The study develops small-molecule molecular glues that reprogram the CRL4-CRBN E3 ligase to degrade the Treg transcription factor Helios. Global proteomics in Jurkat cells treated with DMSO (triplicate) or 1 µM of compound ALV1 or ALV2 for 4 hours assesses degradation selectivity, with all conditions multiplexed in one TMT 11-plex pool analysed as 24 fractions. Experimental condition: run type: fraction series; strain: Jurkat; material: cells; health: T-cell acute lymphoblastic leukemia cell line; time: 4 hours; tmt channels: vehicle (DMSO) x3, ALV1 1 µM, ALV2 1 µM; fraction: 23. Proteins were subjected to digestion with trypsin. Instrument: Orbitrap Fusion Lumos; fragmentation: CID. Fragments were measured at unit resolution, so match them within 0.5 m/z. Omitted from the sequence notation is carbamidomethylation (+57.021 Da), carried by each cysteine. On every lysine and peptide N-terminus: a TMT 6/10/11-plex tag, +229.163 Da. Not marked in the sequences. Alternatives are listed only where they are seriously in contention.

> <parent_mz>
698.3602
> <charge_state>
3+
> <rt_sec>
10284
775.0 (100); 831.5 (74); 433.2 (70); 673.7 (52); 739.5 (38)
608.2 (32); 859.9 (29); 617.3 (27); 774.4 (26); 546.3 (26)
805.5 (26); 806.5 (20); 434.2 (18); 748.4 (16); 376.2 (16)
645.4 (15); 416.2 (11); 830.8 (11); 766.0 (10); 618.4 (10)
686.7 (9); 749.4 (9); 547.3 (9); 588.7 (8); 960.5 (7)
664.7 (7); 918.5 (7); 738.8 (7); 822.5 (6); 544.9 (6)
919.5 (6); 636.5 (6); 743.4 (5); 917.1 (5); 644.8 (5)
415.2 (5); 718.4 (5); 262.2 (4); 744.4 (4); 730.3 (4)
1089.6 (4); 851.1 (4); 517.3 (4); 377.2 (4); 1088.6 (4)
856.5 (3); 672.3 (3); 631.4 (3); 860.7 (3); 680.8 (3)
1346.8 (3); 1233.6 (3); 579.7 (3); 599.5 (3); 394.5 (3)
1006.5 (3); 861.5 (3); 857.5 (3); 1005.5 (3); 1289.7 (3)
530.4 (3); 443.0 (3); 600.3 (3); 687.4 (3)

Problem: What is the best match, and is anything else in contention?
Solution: SSLNSSPWSGLMALGNSR - 99%

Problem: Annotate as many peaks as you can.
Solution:
433.2  y4
673.7  b11^2+
608.2  b10-H2O^2+
859.9  b15^2+
617.3  y6
774.4  b13^2+
546.3  y5
805.5  b6
434.2  y4 isotope
748.4  y7
376.2  y3
416.2  y4-NH3
830.8  b14^2+
618.4  y6 isotope
749.4  y7 isotope
547.3  y5 isotope
918.5  y9
738.8  b12^2+
644.8  y12^2+
415.2  y4-H2O
718.4  b5
262.2  y2
517.3  b3
377.2  y3 isotope
1088.6  b8
631.4  b4
1005.5  y10

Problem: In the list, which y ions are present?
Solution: y2, y3, y4, y5, y6, y7, y9, y10 and y12.

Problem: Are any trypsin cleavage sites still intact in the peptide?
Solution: No site was missed.

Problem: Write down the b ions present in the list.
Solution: b3, b4, b5, b6, b8, b11, b12, b13, b14 and b15.

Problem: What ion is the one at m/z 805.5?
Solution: You are looking at b6 at m/z 805.5, which corresponds to the first 6 residues (SSLNSS), charge 1+.